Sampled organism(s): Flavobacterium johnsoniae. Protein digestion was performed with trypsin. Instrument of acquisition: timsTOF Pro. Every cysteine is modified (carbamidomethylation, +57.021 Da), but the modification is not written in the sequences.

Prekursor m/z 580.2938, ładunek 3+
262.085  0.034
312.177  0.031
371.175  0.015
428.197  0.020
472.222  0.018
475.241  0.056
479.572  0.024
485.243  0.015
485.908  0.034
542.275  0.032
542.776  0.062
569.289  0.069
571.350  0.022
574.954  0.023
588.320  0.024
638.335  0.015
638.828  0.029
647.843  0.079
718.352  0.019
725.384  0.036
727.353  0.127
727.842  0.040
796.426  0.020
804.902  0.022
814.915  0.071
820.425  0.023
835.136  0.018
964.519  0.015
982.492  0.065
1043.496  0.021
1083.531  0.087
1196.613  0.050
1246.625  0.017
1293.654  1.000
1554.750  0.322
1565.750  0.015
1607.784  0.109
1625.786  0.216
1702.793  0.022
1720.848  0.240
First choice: IATCPITGEAHLYHR
Confidence: 99%
Modified residues: only the fixed ones; Elemental formula: C76H119N23O22S; Backbone bonds with an ion: 12 of 14; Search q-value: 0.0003; Protein match: Large ribosomal subunit protein bL32 (rpmF, A5FM90); Location: 27-41; Protein's organism: Flavobacterium johnsoniae; Observed mass: 1737.860 Da; Termini: one end was not made by the enzyme; Order taken from the database: G8-E9, H14-R15
Identified fragments: 312.177 is y2, 475.241 is y3, 588.320 is y4, 725.384 is y5, 796.426 is y6, 982.492 is y8, 1083.531 is y9, 542.275 is y9++, 1196.613 is y10, 1293.654 is y11, 727.353 is y12++, 1554.750 is y13, 1625.786 is y14, 638.828 is y11-NH3++, 718.352 is y12-H2O++, 1607.784 is y14-H2O, 428.197 is b4-H2O, 638.335 is b6-H2O, 1246.625 is b12-H2O, 262.085 is internal-TC, 371.175 is internal-CPI, 472.222 is internal-TCPI, 569.289 is internal-PITGEA